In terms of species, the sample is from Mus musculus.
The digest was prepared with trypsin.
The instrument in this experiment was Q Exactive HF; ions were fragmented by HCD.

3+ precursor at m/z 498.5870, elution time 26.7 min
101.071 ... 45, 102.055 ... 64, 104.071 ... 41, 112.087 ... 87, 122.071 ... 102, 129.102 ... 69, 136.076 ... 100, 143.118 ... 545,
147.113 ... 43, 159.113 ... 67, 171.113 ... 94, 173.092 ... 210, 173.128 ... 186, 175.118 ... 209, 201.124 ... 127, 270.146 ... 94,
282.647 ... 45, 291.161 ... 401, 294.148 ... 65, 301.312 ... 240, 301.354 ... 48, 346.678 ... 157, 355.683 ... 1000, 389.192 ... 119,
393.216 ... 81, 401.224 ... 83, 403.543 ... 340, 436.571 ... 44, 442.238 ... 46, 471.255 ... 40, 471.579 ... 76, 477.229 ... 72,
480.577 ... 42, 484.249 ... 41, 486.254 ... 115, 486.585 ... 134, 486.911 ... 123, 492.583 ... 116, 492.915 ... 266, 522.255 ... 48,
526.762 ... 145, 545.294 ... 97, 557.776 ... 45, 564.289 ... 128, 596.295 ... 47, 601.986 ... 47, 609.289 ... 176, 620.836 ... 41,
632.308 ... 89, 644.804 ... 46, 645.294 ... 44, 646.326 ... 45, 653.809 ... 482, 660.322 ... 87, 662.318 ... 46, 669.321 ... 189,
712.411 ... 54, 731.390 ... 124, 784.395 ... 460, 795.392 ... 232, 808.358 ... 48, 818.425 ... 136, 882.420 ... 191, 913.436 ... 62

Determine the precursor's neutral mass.
It comes to 1492.739 Da, via (m/z − 1.00728) × 3.

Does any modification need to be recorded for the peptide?
No, nothing to report.

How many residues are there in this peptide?
12 residues.

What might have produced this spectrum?
GLDRVQDEYSRR
Confidence: 99%

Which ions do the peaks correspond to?
175.118 y1; 291.161 y4²⁺; 355.683 y5²⁺; 477.229 y7²⁺; 526.762 y8²⁺; 403.543 y9³⁺; 662.318 y10²⁺; 171.113 b2; 442.238 b4; 784.395 b7; 913.436 b8; 660.322 b11²⁺; 401.224 y3-NH3; 564.289 y4-NH3; 282.647 y4-NH3²⁺; 346.678 y5-H2O²⁺; 808.358 y6-NH3; 596.295 y9-NH3²⁺; 653.809 y10-NH3²⁺; 143.118 a2; 492.583 parent-H2O³⁺; 492.915 parent-NH3³⁺; 101.071 Q immonium; 102.055 E immonium; 112.087 R-NH3 immonium; 136.076 Y immonium
Apparently also in the isolation window: ISSVSEVM(ox)K, charge 2, m/z 498.26; its peaks: 147.113 y1; 201.124 b2; 294.148 y2; 393.216 y3; 522.255 y4; 609.289 y5; 795.392 y7; 882.420 y8